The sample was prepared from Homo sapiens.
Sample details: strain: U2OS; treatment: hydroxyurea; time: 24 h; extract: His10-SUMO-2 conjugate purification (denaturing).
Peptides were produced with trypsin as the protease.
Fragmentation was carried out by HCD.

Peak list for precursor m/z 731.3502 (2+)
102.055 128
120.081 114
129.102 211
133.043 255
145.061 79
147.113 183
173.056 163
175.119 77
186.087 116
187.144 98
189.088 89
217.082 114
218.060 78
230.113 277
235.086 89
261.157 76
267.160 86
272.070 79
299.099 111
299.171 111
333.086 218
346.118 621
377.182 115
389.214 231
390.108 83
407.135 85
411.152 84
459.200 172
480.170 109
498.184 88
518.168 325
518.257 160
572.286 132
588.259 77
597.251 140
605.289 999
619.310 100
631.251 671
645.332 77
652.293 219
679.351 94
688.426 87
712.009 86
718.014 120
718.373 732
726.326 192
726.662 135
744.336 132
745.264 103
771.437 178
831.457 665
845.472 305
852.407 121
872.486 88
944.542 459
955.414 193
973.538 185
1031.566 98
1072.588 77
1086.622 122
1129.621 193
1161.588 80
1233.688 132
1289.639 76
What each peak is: 102.055 = imm E, 129.102 = y1-H2O, 133.043 = imm C(cam), 145.061 = a1, 147.113 = y1, 173.056 = b1, 186.087 = GQ internal, 189.088 = SE-CO internal, 217.082 = SE internal, 218.060 = C[Carbamidomethyl]G internal, 299.171 = GQL internal, 333.086 = b2, 346.118 = C[Carbamidomethyl]GQ internal, 389.214 = y3, 390.108 = b3, 459.200 = C[Carbamidomethyl]GQL internal, 518.168 = b4, 518.257 = y4, 588.259 = y5-NH3, 605.289 = y5, 631.251 = b5, 645.332 = y11 2+, 718.373 = y6, 726.326 = b6-H2O, 744.336 = b6, 831.457 = y7, 944.542 = y8, 1129.621 = y10
Peptide: [Carbamyl]-EC[Carbamidomethyl]GQLLISENQK
Confidence: good, 90%
Modifications: carbamylation on the N-terminus and carbamidomethylation on C2
Molecular formula: C59H100N18O23S
Theoretical neutral mass: 1460.6929 Da
Protein: PHD finger protein 6 (PHF6, Q8IWS0)
Residues: 27-38
Species: Homo sapiens
Precursor neutral mass: 1460.686 Da
Stretches of unproven order: N10-Q11